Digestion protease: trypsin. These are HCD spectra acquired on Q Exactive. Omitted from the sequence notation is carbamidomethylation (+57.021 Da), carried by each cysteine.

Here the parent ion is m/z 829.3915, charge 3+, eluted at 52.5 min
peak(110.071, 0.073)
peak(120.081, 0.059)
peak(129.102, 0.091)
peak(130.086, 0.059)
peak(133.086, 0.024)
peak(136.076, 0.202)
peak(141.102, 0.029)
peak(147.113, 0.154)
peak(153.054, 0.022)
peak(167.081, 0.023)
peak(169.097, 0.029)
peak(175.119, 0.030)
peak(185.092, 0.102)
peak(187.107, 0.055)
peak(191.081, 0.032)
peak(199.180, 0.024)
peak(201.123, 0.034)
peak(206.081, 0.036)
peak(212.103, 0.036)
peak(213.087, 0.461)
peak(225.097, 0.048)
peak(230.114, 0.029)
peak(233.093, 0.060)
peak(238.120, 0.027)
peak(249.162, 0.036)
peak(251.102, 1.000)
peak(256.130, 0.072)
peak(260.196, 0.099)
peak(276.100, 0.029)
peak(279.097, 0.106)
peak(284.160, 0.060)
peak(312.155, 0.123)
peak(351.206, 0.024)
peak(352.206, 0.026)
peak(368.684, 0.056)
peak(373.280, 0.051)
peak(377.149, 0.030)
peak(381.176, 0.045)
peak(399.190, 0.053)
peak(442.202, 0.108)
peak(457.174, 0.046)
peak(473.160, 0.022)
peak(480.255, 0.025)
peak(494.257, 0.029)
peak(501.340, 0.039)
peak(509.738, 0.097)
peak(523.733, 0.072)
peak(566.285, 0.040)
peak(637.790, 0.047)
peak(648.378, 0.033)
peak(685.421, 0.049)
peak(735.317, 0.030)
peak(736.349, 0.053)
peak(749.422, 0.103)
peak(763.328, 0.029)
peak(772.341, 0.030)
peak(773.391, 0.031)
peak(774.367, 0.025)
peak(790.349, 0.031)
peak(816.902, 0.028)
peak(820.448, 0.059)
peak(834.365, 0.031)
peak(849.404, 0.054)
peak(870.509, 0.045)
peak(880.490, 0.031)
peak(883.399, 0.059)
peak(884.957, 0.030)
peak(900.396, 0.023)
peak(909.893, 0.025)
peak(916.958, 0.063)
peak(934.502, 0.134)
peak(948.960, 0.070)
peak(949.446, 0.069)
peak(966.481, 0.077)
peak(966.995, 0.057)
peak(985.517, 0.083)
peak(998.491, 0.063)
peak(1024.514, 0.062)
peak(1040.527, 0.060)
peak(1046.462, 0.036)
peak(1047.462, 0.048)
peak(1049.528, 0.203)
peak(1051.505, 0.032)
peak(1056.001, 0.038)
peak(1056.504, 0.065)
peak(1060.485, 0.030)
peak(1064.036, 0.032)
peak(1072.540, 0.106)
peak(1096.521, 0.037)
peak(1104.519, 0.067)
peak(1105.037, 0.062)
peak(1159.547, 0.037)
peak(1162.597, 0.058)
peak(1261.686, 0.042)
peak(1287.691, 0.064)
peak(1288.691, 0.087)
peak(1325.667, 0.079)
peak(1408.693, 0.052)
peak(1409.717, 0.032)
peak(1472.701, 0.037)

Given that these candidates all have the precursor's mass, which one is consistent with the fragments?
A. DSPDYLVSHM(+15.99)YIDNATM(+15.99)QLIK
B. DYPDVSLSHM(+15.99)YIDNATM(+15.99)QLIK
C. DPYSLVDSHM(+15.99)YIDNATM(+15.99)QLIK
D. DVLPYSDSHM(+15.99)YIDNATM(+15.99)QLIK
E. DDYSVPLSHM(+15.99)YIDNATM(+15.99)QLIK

B, which is DYPDVSLSHM(+15.99)YIDNATM(+15.99)QLIK. Counting the matched b and y ions gives 13 for A, 18 for B, 15 for C, 13 for D and 13 for E.

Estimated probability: 99%
Marked peaks: 110.07 immonium H | 129.10 y1-H2O | 130.09 y1-NH3 | 136.08 immonium Y | 147.11 y1 | 169.10 internal-VS-H2O | 185.09 internal-PD-CO | 187.11 internal-VS | 201.12 internal-SL | 213.09 internal-PD | 225.10 internal-SH | 251.10 a2 | 260.20 y2 | 276.10 internal-M(+15.99)Q | 279.10 b2 | 312.16 internal-PDV | 373.28 y3 | 377.15 internal-TM(+15.99)Q | 473.16 b4-H2O | 501.34 y4 | 648.38 y5 | 685.42 y6-CH4SO | 749.42 y6 | 772.34 b7-H2O | 790.35 b7 | 820.45 y7 | 916.96 y16-CH4SO²⁺ | 934.50 y8 | 948.96 y16²⁺ | 998.49 y17²⁺ | 1049.53 y9 | 1056.00 y18²⁺ | 1056.50 y18²⁺ iso1 | 1072.54 y19-CH4SO²⁺ | 1104.52 y19²⁺ | 1162.60 y10 | 1325.67 y11 | 1472.70 y12